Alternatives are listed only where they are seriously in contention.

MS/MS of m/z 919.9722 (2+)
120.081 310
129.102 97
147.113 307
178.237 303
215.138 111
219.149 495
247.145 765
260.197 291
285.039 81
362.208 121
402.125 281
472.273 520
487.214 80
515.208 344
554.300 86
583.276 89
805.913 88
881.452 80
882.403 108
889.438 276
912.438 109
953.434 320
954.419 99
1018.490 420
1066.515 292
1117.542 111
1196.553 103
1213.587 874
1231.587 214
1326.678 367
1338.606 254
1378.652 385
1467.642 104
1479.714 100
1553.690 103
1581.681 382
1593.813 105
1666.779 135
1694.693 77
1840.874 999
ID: VFLTFNVEC[+57.0215]EKPDIK 99%
PTMs: carbamidomethylation on C9
Chemical formula: C84H131N19O25S
Share of listed intensity explained: 52%
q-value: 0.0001
Source protein: Uncharacterized protein CG16817-like (LOC113492686, A0A7E5VCR1)
Position in protein: 21-35
Neutral mass: 1837.930 Da
Ions assigned:
120.081	immonium F
129.102	y(1)-H2O+
147.113	y(1)+
215.138	internal LT
219.149	a(2)+
247.145	b(2)+
260.197	y(2)+
362.208	internal FLT
472.273	y(4)+
889.438	y(7)+
1018.490	y(8)+
1117.542	y(9)+
1213.587	y(10)-H2O+
1231.587	y(10)+
1378.652	y(11)+
1479.714	y(12)+

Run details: The study's record names Spodoptera frugiperda and Trichoplusia ni. The sample: strain: High Five; material: cells; extract: tryptic peptides, high pH reversed-phase prefractionated; method: MaxQuant Andromeda peak list, HCD FTMS. For digestion, trypsin was used. Multiply charged fragments may be listed at their singly charged m/z, since the data were charge-deconvoluted.